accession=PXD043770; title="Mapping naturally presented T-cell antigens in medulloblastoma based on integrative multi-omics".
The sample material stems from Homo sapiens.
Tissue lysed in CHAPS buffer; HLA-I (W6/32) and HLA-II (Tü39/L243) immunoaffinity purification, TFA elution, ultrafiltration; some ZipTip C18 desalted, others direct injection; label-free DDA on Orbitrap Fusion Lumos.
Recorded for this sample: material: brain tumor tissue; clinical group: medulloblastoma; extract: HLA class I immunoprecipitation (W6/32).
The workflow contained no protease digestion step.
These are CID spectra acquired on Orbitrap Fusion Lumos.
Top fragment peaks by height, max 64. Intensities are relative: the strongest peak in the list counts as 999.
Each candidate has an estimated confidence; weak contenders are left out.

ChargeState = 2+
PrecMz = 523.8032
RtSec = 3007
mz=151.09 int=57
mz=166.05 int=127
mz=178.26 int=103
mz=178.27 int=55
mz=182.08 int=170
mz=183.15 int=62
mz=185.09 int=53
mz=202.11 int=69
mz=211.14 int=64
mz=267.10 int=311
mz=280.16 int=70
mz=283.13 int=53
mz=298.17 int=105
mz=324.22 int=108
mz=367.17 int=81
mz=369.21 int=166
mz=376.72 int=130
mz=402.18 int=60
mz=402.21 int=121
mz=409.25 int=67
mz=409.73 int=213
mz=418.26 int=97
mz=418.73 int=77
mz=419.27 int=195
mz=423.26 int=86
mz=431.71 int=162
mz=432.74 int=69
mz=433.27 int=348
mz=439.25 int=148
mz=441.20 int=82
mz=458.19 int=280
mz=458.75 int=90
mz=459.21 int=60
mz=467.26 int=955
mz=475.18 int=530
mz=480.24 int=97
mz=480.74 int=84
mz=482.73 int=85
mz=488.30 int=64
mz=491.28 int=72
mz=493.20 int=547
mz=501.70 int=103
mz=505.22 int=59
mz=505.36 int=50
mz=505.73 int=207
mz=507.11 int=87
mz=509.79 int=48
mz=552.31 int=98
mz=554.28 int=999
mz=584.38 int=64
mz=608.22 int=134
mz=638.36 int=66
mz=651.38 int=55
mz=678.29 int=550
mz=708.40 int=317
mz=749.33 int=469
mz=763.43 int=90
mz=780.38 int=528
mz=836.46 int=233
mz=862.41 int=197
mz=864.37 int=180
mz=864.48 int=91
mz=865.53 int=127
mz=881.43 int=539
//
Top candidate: LPQGVRTIY
Certainty: 99%
Calculated monoisotopic mass: 1045.5920 Da | Precursor error: -0.2 ppm | Intensity explained: 25% | Backbone bonds with an ion: 6 of 8 | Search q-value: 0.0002 | Observed mass: 1045.592 Da | Order not fixed by the main ion series: G4-V5, R6-T7
Peaks accounted for: y8++ at 467.26, b8++ at 433.27, y6 at 708.40, y7 at 836.46, y7-H2O++ at 409.73, y1 at 182.08, b7++ at 376.72, b8 at 865.53, y4 at 552.31, y8-NH3++ at 458.75, y7++ at 418.73, b2 at 211.14, a2 at 183.15
Another precursor seems to contribute: LPEVDPETM(ox), 2+, precursor 523.74. Ions: y1 at 166.05, y2 at 267.10, b4 at 439.25, y4 at 493.20, b5 at 554.28, y5 at 608.22, b7 at 780.38, b8 at 881.43